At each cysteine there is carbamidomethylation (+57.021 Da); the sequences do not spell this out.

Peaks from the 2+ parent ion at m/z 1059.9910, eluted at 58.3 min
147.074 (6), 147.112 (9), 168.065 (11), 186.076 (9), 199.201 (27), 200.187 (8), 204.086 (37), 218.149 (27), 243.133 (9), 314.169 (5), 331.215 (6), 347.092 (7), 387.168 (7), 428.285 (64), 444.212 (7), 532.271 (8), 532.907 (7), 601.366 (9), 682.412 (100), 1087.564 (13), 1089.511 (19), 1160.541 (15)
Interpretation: LEADLAAM[Oxidation]QADLEEAANEAK
Probability correct: 90%
Molecular formula: C87H143N23O36S
Theoretical neutral mass: 2117.9787 Da
Error: -5.3 ppm
Bond coverage: 7 of 19
Neutral mass: 2117.967 Da
Marked peaks:
mz,ion
147.112,y1
218.149,y2
243.133,b2
314.169,b3
444.212,y4-NH3
532.271,y5
1089.511,y10
1160.541,y11

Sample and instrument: Taxon: Schistosoma mansoni. Sample conditions: material: esophageal fragment of adult worm; time: adult, 45 days after mouse infection. Proteins were cut into peptides with trypsin. The peptides were measured on Q Exactive HF.